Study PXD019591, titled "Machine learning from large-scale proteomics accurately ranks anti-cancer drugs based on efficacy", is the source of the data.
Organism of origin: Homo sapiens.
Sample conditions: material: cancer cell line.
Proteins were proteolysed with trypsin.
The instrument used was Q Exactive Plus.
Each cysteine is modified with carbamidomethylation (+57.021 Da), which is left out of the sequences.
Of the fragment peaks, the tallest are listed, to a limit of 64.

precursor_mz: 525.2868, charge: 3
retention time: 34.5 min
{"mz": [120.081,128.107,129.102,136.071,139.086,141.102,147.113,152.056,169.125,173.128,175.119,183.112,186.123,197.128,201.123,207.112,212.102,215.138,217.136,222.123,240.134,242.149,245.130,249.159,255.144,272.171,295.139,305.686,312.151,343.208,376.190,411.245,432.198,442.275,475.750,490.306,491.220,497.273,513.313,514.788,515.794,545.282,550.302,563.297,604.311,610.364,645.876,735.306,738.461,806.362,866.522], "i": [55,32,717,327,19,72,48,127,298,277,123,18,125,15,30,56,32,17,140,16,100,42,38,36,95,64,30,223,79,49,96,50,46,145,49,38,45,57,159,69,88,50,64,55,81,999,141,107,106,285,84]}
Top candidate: GKS(ph)LEIQKPAVAPR (0.99)
Modified residues: phosphorylation on S3 | Monoisotopic mass: 1572.8389 Da | Mass error: -0.2 ppm | Share of listed intensity explained: 40% | Backbone bonds with an ion: 10 of 13 | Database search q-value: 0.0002 | Source protein: Protein PRRC2A (PRRC2A, P48634) | Position in protein: 28-41 | Observed mass: 1572.839 Da
What each peak is: 175.12 y1 | 186.12 b2 | 242.15 int AVA | 255.14 b3-98 | 272.17 y2 | 305.69 y6^2 | 343.21 y3 | 442.28 y4 | 490.31 y9^2 | 497.27 b5-98 | 513.31 y5 | 610.36 y6 | 645.88 y12-98^2 | 738.46 y7 | 866.52 y8